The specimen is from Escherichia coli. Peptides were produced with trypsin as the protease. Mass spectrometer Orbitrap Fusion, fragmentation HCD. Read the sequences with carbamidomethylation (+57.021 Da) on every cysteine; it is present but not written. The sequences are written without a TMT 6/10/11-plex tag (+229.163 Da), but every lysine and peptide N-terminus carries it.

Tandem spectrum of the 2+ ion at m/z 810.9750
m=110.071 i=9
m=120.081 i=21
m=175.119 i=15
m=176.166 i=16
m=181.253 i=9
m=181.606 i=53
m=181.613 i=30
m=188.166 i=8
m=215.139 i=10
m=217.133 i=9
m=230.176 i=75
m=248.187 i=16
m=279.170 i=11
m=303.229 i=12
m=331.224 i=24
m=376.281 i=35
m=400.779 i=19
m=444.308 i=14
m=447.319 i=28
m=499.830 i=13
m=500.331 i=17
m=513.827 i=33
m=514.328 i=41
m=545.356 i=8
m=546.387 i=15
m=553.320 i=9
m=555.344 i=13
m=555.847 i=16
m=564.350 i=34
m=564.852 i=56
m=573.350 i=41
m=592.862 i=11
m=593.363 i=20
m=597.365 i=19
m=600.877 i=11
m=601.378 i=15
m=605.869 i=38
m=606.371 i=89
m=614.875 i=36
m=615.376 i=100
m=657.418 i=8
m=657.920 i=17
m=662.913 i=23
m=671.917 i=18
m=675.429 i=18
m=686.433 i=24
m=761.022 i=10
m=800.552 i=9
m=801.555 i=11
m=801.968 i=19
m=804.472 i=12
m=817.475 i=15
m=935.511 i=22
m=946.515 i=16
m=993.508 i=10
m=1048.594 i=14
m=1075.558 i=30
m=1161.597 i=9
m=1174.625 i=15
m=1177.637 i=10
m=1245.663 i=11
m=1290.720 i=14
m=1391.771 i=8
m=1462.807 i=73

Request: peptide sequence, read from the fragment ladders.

At charge 2+, a precursor m/z of 810.9750 gives a neutral mass of 1619.935 Da.

y series read C-terminus first; origin at water plus a proton (19.018):
y1 376.281: +357.263 = K(+229.16)
y2 447.319: +71.038 = A
y3 546.387: +99.068 = V
y4 675.429: +129.042 = E
y5 804.472: +129.043 = E
y6 935.511: +131.039 = M
y7 1048.594: +113.083 = L/I
y8 1177.637: +129.043 = E
y9 1290.720: +113.083 = L/I
Subtracting the last y ion from MH+: 330.22 = T with the terminal +229.16

Beginning at a proton (1.007), read the b ions from the N-terminus:
b1 331.224: +330.217 = T with the terminal +229.16
b2 444.308: +113.084 = L/I
b3 573.350: +129.042 = E
b4 686.433: +113.083 = L/I
b5 817.475: +131.042 = M
b6 946.515: +129.040 = E
b7 1075.558: +129.043 = E
b8 1174.625: +99.067 = V
b9 1245.663: +71.038 = A
(MH+ - H2O) less the final b ion: 357.27 = K(+229.16)

Sequence matched: TLELMEEVAK (theoretical mass 1619.921 Da). Note that the steps do not separate L from I.

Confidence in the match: secure
Peak annotations:
573.350	b3
376.281	y1
1075.558	b7
447.319	y2
331.224	b1
686.433	b4
935.511	y6
801.968	prec-H2O^2
675.429	y4
946.515	b6
817.475	b5
546.387	y3
1174.625	b8
1290.720	y9
1048.594	y7
444.308	b2
555.344	b3-H2O
804.472	y5
303.229	a1
1245.663	b9
1177.637	y8
657.418	y4-H2O
545.356	a3